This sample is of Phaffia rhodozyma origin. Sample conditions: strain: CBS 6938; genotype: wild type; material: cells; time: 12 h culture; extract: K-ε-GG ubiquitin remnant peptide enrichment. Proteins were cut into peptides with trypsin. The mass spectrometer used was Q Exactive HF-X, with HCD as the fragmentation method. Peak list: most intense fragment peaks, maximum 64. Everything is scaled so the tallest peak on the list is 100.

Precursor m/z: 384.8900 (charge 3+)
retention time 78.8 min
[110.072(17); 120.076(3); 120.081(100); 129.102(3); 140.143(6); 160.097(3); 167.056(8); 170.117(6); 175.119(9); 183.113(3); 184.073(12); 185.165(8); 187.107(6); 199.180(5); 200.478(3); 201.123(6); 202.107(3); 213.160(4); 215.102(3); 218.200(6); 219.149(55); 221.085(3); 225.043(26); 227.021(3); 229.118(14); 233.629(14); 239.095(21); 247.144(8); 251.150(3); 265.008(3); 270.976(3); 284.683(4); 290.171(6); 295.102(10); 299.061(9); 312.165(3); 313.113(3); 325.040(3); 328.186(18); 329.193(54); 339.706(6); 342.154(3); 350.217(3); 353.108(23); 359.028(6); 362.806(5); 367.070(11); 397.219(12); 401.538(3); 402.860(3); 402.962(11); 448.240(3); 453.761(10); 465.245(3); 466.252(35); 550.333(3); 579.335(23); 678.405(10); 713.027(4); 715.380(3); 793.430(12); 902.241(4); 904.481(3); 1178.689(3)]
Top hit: FVLDVLHPGR 0.99
Chemical formula: C54H85N15O13
Theoretical neutral mass: 1151.6451 Da
Mass error: +2.6 ppm
Bonds covered: 7 of 9
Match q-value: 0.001
From protein: 40S ribosomal protein S24 (A0A0F7SHV2)
Taxon: Phaffia rhodozyma
Peak identities: 110.072 [immonium H], 120.081 [immonium F], 175.119 [y1], 185.165 [internal-VL-CO], 187.107 [internal-DV-CO], 201.123 [internal-LD-CO], 213.160 [internal-VL], 215.102 [internal-DV], 219.149 [a2], 229.118 [internal-LD], 233.629 [y4 2+], 247.144 [b2], 251.150 [internal-LH], 290.171 [y5 2+], 312.165 [y3-NH3], 328.186 [internal-VLD], 329.193 [y3], 339.706 [y6 2+], 350.217 [internal-VLH], 397.219 [y7 2+], 448.240 [y4-H2O], 453.761 [y8 2+], 465.245 [internal-DVLH], 466.252 [y4], 579.335 [y5], 678.405 [y6], 793.430 [y7]